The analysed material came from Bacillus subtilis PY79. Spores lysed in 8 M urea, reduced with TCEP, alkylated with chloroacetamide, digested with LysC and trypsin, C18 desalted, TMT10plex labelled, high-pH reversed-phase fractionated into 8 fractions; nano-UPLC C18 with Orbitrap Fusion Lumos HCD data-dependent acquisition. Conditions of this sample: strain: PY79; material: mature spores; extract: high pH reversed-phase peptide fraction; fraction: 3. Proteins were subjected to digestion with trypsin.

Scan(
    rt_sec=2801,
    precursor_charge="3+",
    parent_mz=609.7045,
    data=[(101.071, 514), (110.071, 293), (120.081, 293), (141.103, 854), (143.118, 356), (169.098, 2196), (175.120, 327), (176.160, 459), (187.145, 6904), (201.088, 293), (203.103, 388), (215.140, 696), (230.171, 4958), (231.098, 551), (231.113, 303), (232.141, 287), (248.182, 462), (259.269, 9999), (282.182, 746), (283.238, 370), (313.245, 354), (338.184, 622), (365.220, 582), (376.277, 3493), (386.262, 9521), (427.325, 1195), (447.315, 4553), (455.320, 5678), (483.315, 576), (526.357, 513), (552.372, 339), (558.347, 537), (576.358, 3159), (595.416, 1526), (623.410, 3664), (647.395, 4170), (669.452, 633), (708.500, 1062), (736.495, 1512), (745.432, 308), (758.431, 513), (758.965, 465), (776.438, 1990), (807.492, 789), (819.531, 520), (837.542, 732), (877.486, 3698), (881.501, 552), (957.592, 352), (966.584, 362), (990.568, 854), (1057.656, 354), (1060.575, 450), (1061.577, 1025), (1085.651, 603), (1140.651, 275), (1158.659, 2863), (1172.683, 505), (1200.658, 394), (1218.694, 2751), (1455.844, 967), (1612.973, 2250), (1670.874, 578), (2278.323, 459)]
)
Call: TIPK[+229.1629]PAITEAEAK[+229.1629] (0.99)
Precursor mass error: -0.1 ppm; Observed mass: 1826.092 Da
Peaks accounted for:
a2: 187.145
b2: 215.140
whole tag: 230.171
internal-PAI: 282.182
y1: 376.277
y2: 447.315
internal-K[+229.1629]PA: 526.357
internal-PK[+229.1629]P: 552.372
y3-H2O: 558.347
y3: 576.358
internal-PK[+229.1629]PA: 623.410
y4: 647.395
b4: 669.452
internal-PK[+229.1629]PAI: 736.495
y5-H2O: 758.431
y5: 776.438
b6-H2O: 819.531
b6: 837.542
y6: 877.486
y7: 990.568
y9-H2O: 1140.651
y9: 1158.659
y11: 1612.973